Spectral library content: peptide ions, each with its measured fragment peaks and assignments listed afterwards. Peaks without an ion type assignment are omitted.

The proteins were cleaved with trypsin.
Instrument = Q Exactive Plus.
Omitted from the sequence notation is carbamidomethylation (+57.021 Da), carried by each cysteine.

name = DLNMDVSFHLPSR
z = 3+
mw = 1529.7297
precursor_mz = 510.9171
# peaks
#1 [110.07, 309] immonium H
#2 [120.08, 456] immonium F
#3 [175.12, 340] y1
#4 [201.12, 999] a2
#5 [229.12, 67] b2
#6 [305.18, 68] y5 2+
#7 [359.20, 400] y3
#8 [472.29, 70] y4
#9 [578.27, 571] b10-NH3 2+
#10 [609.34, 240] y5
#11 [756.42, 111] y6
#12 [843.44, 346] y7
#13 [1057.53, 73] y9
//
Match confidence: high, 99%